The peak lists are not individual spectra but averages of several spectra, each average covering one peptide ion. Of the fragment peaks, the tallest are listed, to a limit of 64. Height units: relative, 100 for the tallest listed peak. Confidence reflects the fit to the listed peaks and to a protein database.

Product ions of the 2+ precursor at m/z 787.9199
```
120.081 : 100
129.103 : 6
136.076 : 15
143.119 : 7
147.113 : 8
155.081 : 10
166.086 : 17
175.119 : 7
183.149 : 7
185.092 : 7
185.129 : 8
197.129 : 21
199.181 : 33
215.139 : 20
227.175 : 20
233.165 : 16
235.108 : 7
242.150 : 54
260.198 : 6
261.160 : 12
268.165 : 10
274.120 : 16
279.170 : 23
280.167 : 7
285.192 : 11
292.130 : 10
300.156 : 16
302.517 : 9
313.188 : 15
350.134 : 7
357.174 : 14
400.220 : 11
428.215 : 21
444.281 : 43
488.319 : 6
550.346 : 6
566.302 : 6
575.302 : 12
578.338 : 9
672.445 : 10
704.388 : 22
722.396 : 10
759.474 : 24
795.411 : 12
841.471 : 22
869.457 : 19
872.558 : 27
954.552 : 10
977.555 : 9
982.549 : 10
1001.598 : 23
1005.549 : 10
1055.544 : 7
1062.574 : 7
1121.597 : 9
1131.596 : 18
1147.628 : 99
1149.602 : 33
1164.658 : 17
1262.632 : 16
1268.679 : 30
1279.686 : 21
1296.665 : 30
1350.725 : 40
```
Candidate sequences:
1) AGLADPNRPIGSFLF | very high
Elemental formula: C73H111N19O20
Calculated mass: 1573.8253 Da
Explained intensity: 54%
Protein: Chaperone protein ClpB (clpB, P63284)
Protein positions: 589-603
Protein's organism: Escherichia coli
Stretches of unproven order: A1-L3, P6-R8, P9-I10
Labelled peaks: 120.081 imm(F), 1147.628 y10+, 242.150 b3+, 1149.602 b12+, 1296.665 b13+, 1268.679 a13+, 279.170 y2+, 428.215 b5+, 1131.596 b12-H2O+, 166.086 y1+, 300.156 int(LAD), 274.120 int(GSF-H2O), 313.188 b4+, 357.174 int(GLAD), 575.302 b12++, 795.411 b8+, 261.160 y2-H2O+, 400.220 a5+, 285.192 a4+, 268.165 int(PIG), 1005.549 b10+, 292.130 int(GSF), 977.555 a10+, 578.338 int(PNRPI), 1121.597 a12+, 185.129 int(LA), 1062.574 b11+, 235.108 int(SF), 566.302 b12-H2O++

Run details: Species sampled: Escherichia coli. Fragmented using HCD.